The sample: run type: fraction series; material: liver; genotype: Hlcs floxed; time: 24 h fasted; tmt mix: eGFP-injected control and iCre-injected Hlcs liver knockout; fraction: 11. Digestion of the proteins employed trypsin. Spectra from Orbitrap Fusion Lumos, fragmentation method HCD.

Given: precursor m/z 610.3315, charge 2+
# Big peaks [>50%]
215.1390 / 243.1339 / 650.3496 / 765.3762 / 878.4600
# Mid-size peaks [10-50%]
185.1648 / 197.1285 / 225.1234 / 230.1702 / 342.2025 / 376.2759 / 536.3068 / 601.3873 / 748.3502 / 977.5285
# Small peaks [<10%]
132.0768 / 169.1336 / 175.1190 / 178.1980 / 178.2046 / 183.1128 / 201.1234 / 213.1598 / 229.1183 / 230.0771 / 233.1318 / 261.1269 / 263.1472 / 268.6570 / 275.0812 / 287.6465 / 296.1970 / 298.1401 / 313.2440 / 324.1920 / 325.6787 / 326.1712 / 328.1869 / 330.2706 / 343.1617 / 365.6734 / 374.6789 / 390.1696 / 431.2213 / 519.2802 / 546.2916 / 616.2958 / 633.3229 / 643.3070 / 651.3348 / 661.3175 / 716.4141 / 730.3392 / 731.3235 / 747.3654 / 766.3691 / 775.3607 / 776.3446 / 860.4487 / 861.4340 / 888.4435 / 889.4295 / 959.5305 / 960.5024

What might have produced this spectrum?
* ELVLDNC(+57.02)K(+229.16)	secure

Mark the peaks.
{"185.1648": "int LV-CO", "201.1234": "int LD-CO", "213.1598": "int LV", "215.1390": "a2+", "225.1234": "b2-H2O+", "229.1183": "int LD", "230.0771": "int DN", "230.1702": "intact tag", "243.1339": "b2+", "275.0812": "int NC(+57.02)", "324.1920": "b3-H2O+", "328.1869": "int VLD", "342.2025": "b3+", "343.1617": "int LDN", "374.6789": "y4-NH3++", "376.2759": "y1+", "431.2213": "y5-NH3++", "519.2802": "y2-NH3+", "536.3068": "y2+", "633.3229": "y3-NH3+", "650.3496": "y3+", "747.3654": "y4-H2O+", "748.3502": "y4-NH3+", "765.3762": "y4+", "860.4487": "y5-H2O+", "861.4340": "y5-NH3+", "878.4600": "y5+", "960.5024": "y6-NH3+", "977.5285": "y6+"}

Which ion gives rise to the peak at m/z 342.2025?
The signal at m/z 342.2025 corresponds to b3+, namely the first 3 residues (ELV), charge 1+.

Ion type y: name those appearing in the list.
y1, y2, y3, y4, y5 and y6.

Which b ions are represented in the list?
b2 and b3.